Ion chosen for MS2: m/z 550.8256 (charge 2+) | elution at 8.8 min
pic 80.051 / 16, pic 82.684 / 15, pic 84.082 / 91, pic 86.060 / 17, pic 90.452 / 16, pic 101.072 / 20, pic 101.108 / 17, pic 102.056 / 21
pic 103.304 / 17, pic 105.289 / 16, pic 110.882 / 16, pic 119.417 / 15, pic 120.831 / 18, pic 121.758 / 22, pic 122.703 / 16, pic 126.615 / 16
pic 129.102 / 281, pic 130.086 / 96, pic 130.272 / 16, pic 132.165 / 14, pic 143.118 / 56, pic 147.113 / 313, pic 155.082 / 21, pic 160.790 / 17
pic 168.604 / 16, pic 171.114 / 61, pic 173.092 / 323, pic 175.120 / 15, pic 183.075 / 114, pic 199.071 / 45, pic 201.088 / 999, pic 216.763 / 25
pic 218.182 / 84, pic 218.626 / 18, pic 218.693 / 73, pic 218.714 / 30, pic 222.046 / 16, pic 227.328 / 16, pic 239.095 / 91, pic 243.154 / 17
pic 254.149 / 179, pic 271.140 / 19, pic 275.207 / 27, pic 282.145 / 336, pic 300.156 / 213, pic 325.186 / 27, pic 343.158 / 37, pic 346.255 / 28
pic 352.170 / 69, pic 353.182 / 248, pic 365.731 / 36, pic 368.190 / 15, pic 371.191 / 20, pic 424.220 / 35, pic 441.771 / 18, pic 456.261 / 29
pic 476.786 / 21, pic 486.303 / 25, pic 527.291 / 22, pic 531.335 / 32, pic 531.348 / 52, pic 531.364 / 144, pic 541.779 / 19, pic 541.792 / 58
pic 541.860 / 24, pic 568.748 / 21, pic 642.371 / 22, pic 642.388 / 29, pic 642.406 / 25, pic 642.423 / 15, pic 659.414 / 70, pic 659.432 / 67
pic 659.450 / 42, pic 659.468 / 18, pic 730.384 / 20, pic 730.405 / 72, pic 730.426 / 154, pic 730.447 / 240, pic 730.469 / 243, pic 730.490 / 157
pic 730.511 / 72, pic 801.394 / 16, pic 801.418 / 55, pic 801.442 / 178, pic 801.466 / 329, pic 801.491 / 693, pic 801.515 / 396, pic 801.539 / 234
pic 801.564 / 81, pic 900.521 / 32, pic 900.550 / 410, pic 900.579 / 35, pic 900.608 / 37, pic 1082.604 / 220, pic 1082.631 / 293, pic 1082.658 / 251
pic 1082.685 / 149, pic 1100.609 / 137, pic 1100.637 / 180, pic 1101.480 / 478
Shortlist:
* EAVAAQGKAKK - secure, 99%
Calculated mass: 1099.6350 Da
Explained intensity: 50%
Backbone bonds with an ion: 8 of 10
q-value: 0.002
Measured neutral mass: 1099.637 Da
Residues whose order the peaks leave open: G7-A9
Ion assignments:
- 84.082: K-NH3 immonium
- 101.072: Q immonium
- 101.108: K immonium
- 102.056: a1
- 129.102: y1-H2O
- 130.086: y1-NH3
- 143.118: int(AV-CO)
- 147.113: y1
- 171.114: int(AV)
- 173.092: a2
- 183.075: b2-H2O
- 201.088: b2
- 271.140: int(AAQ)
- 275.207: y2
- 282.145: b3-H2O
- 300.156: b3
- 353.182: b4-H2O
- 365.731: y7 2+
- 371.191: b4
- 424.220: b5-H2O
- 486.303: y10 2+
- 531.364: y5
- 642.388: y6-NH3
- 659.414: y6
- 730.447: y7
- 801.491: y8
- 900.550: y9
- 1100.637: precursor

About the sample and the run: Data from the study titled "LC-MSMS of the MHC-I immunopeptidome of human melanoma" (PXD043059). Material from Homo sapiens was analysed. Sample conditions: extract: MHC class I immunoprecipitated peptides. Enzyme field: none; sample not digested. The mass spectrometer was orbitrap.